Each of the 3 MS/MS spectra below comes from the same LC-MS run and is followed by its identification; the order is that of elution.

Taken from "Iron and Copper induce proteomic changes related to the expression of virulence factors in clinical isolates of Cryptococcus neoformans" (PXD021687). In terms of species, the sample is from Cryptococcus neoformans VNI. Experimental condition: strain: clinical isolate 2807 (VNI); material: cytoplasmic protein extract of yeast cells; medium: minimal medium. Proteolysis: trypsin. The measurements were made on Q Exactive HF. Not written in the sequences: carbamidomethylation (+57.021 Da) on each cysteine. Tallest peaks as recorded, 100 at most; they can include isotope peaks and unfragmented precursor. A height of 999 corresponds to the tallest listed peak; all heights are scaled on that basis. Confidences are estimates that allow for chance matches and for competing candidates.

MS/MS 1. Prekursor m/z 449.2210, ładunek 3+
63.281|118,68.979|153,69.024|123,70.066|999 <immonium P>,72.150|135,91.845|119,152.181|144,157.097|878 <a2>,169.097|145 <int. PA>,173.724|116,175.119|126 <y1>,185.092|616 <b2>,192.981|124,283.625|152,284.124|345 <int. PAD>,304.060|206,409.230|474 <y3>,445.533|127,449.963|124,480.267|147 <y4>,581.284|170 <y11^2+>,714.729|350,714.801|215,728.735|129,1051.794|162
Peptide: SPPADPEATAPHR, probability 0.90
Precursor mass error: -0.8 ppm
Cleavages seen: 4 of 12
Residues whose order the peaks leave open: S1-P2, P3-T9, P11-H12

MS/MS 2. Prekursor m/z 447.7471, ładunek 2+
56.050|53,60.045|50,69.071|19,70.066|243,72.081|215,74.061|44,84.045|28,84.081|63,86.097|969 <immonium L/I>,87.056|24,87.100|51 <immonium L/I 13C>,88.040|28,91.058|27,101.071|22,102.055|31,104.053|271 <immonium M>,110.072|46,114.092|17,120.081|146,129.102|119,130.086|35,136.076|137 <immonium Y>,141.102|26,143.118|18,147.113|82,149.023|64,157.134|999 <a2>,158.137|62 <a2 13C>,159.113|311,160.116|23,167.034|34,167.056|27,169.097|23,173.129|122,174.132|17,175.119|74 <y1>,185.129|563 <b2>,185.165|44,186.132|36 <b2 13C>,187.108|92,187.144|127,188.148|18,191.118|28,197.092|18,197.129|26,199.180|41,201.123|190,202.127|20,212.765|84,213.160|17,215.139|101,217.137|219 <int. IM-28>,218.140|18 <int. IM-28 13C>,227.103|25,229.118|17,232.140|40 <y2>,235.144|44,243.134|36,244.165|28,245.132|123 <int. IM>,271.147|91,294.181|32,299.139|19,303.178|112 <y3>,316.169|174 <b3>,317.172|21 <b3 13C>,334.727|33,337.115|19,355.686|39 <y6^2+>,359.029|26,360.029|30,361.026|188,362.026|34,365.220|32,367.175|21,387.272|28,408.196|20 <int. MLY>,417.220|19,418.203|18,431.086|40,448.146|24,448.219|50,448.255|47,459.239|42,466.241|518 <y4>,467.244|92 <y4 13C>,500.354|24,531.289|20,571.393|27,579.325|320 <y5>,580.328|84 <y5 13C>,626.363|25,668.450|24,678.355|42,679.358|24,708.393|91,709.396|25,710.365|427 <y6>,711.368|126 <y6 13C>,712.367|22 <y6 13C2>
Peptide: AIMLYAGR, probability 0.99
Precursor mass error: +0.4 ppm
Cleavages seen: 6 of 7
Residues whose order the peaks leave open: A1-I2

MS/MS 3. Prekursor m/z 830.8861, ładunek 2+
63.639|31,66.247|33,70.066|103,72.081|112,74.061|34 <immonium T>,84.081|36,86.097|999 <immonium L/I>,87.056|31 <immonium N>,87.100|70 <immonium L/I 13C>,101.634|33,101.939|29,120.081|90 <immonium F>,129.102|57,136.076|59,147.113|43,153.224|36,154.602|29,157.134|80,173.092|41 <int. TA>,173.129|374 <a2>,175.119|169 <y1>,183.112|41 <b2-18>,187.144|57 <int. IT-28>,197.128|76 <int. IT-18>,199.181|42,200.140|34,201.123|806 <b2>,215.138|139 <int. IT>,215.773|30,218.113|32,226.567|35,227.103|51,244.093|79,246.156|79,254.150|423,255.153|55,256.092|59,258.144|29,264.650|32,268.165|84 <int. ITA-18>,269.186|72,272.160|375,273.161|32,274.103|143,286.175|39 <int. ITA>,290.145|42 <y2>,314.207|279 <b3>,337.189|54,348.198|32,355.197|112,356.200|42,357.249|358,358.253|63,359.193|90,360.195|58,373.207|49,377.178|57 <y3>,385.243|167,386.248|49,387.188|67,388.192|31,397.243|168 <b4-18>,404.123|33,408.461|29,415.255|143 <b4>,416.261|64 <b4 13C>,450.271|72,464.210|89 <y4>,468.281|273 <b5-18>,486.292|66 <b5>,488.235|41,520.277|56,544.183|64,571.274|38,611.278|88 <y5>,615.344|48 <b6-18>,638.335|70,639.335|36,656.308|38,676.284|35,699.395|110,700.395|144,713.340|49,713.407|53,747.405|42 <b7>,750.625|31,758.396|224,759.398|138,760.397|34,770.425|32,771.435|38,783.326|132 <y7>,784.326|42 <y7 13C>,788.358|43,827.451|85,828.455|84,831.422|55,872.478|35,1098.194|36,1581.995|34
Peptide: SIITAFNMGDFSSDR, probability 0.99
Precursor mass error: +0.8 ppm
Cleavages seen: 11 of 14
Residues whose order the peaks leave open: S1-I2, F6-N7, G9-D10